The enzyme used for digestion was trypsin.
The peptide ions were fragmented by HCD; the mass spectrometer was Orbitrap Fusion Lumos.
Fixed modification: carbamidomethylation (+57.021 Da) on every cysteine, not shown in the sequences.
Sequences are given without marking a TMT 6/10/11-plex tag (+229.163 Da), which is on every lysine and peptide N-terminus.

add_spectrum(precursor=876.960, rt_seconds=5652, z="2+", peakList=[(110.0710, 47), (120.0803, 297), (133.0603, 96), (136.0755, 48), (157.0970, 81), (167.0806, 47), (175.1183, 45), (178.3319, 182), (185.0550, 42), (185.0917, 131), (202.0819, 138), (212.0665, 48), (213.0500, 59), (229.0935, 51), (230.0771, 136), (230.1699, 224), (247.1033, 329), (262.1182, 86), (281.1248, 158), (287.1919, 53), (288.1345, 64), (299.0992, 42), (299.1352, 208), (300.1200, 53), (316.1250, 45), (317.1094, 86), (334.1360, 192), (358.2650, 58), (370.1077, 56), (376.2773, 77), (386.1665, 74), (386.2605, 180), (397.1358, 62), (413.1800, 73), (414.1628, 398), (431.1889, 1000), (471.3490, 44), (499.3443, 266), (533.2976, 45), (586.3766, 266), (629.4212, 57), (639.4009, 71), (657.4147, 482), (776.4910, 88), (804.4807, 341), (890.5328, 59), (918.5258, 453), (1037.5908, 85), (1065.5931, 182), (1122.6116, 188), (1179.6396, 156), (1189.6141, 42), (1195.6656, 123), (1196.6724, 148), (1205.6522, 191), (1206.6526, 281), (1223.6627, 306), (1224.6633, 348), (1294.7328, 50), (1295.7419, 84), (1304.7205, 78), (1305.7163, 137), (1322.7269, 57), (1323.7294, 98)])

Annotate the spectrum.
133.0603 y1
247.1033 y2
334.1360 y3
431.1889 y4
287.1919 b1
386.2605 b2
499.3443 b3
586.3766 b4
657.4147 b5
804.4807 b6
918.5258 b7
1065.5931 b8
1122.6116 b9
1223.6627 b10
1322.7269 b11
229.0935 y2-H2O
230.0771 y2-NH3
316.1250 y3-H2O
317.1094 y3-NH3
413.1800 y4-H2O
414.1628 y4-NH3
639.4009 b5-H2O
1205.6522 b10-H2O
1304.7205 b11-H2O
1305.7163 b11-NH3
358.2650 a2
471.3490 a3
629.4212 a5
776.4910 a6
890.5328 a7
1195.6656 a10
1294.7328 a11
157.0970 int PS-CO
167.0806 int PS-H2O
185.0917 int PS
202.0819 int SN
262.1182 int FN
281.1248 int PSN-H2O
299.1352 int PSN
120.0803 imm F
230.1699 tag ion
1196.6724 a10 isotope
1206.6526 b10-H2O isotope
1224.6633 b10 isotope

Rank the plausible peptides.
1. GVLSAFNFGTVPSNN (prob. 0.99)

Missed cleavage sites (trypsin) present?
No missed sites.

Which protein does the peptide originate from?
Importin-8 (IPO8, O15397), residues 1023 to 1037.

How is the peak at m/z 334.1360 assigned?
The m/z 334.1360 peak is y3, meaning the last 3 residues (SNN), charge 1+.

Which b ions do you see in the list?
b1, b2, b3, b4, b5, b6, b7, b8, b9, b10 and b11.